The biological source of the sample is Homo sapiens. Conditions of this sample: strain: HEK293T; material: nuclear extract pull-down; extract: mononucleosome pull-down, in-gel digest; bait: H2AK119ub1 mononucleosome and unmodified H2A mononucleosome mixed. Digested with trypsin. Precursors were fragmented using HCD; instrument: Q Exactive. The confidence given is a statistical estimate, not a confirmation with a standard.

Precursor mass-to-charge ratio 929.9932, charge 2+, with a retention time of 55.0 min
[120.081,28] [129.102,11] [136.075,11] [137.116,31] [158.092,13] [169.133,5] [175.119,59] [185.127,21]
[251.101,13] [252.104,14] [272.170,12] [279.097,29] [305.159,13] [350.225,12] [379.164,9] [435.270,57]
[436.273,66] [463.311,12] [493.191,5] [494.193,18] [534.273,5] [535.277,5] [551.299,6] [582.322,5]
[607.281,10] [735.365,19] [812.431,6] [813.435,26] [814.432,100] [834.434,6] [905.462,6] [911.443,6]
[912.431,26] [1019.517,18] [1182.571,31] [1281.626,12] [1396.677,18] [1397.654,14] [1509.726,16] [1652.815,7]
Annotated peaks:
ion	m/z
y(10)	1182.57
imm(F)	120.08
y(1)	185.13
y(6)	735.37
y(12)	1396.68
y(9)	1019.52
b(4)	350.23
b(5)	463.31
y(11)	1281.63
imm(Y)	136.08
y(7)	834.43
y(8)	905.46
Putative peptide: K[Label:13C(6)15N(2)]AAALDVYNAVSTSFQR[Label:13C(6)15N(4)] (confidence 99%)
Mods: a heavy SILAC label on K1 and a heavy SILAC label on R17
Elemental formula: C69[13C]12H129N17[15N]6O26
Precursor error: +0.8 ppm
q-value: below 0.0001
Protein: ATPase family AAA domain-containing protein 5 (ATAD5, Q96QE3)
Protein positions: 853-869
Neutral mass: 1857.972 Da